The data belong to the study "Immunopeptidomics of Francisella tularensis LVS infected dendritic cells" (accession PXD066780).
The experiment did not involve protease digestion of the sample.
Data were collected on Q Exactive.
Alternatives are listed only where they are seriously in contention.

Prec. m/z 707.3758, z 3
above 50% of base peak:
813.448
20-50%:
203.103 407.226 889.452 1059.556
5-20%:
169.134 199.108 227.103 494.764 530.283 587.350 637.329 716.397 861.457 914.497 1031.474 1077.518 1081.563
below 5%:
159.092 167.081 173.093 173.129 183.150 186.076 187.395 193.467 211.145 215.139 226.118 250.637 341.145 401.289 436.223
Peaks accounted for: y3 = 401.289; y5 = 587.350; y6 = 716.397; y7 = 813.448; y7++ = 407.226; y8 = 914.497; b8 = 889.452; b9++ = 494.764; b10 = 1059.556; b10++ = 530.283; b8-H2O++ = 436.223; a8 = 861.457; int(TP) = 199.108; int(IT) = 215.139; int(PE) = 227.103
Call: GNRITPSYVAFTPEGERLI (prob. 0.90)
Elemental formula: C95H150N26O29; Monoisotopic mass: 2119.1062 Da; Mass error: -0.3 ppm; Explained intensity: 73%; Bonds covered: 8 of 18; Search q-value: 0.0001; Measured neutral mass: 2119.106 Da; Order taken from the database: G1-Y8, G15-E16, R17-I19